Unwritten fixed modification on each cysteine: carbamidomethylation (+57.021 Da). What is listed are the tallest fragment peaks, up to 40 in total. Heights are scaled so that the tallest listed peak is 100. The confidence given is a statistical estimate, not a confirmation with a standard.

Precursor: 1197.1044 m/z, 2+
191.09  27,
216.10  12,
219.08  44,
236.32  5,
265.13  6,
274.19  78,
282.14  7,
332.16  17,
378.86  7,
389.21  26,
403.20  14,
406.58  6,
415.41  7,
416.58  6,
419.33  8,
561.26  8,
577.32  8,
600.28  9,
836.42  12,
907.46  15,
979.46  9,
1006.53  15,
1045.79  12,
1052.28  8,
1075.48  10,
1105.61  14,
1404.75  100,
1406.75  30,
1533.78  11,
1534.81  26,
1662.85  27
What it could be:
#1 SMLASQLEEPTTVVAFKGDDVR [99%]
Modified residues: none
Chemical formula: C103H169N27O36S
Calculated mass: 2392.1944 Da
Intensity explained: 73%
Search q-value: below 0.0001
Protein: Uncharacterized protein (LMXM_36_3120, E9AT90)
Peaks accounted for: a2 = 191.09, int. SQ = 216.10, b2 = 219.08, y2 = 274.19, b3 = 332.16, y3 = 389.21, b4 = 403.20, y5 = 561.26, b6-H2O = 600.28, y7 = 836.42, y8 = 907.46, y9 = 1006.53, y10 = 1105.61, y13 = 1404.75, y14 = 1533.78, y15 = 1662.85

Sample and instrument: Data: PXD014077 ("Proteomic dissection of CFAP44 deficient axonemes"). The biological material was derived from Leishmania mexicana MHOM/GT/2001/U1103. Sample details: strain: MHOM/GT/2001/U1103 Cas9 T7; material: flagellar skeletons (axonemes) of promastigotes; genotype: parental (Cas9 T7); extract: detergent- and salt-insoluble flagellar skeleton fraction. Proteolysis: trypsin. Tandem mass spectra were obtained on Q Exactive by means of HCD fragmentation.